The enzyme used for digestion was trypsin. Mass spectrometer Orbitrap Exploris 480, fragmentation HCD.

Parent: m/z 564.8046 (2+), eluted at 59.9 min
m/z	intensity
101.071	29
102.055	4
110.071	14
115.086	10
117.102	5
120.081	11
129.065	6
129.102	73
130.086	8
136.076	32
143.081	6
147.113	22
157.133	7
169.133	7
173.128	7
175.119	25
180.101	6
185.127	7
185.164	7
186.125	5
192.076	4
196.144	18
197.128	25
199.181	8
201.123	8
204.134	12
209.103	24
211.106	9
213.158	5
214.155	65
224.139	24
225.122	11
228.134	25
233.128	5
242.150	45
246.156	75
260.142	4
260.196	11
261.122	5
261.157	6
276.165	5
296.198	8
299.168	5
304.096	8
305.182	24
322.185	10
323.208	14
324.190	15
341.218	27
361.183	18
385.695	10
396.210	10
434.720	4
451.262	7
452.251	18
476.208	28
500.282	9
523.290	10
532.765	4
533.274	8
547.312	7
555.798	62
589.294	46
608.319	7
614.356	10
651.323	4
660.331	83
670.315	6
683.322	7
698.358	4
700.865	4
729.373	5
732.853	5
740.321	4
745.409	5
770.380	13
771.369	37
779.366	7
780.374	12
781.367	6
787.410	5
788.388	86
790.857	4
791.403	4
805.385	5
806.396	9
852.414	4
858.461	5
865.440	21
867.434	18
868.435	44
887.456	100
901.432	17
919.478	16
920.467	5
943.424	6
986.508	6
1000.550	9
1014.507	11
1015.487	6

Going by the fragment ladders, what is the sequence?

Given a precursor m/z of 564.8046 and a charge of 2+, the neutral mass equals 1127.595 Da.

y ladder, starting at 19.018 for water plus a proton, read from the C-terminus:
y1 175.119: +156.101 = R
y2 246.156: +71.037 = A
y3 361.183: +115.027 = D
y4 476.208: +115.025 = D
y5 589.294: +113.086 = L/I
y6 660.331: +71.037 = A
y7 788.388: +128.057 = Q
y8 887.456: +99.068 = V
y9 1000.550: +113.094 = L/I
MH+ - last y ion: 128.05 = Q

Series: b; read from: N-terminus; start: a proton (1.007):
b2 242.150: +241.143 = a gap consistent with L/I + Q
b3 341.218: +99.068 = V

With a calculated mass of 1127.593 Da, QLVQAIDDAR is the matched peptide. The steps do not tell L from I, so the letters chosen there are not shown by the ladders.

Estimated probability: 99%
Marked peaks:
y1	175.119
y2	246.156
y3	361.183
y4	476.208
y5	589.294
y6	660.331
y7	788.388
y8	887.456
y9	1000.550
b2	242.150
b3	341.218
y7-H2O	770.380
y7-NH3	771.369
y7-H2O^2	385.695
b2-H2O	224.139
b2-NH3	225.122
b3-H2O	323.208
b3-NH3	324.190
b4-H2O	451.262
b4-NH3	452.251
b5-NH3	523.290
b8-H2O	865.440
a1	101.071
a2	214.155
parent-H2O^2	555.798
internal AI-CO	157.133
internal AI	185.127
internal LV-CO	185.164
internal LV	213.158
internal VQ	228.134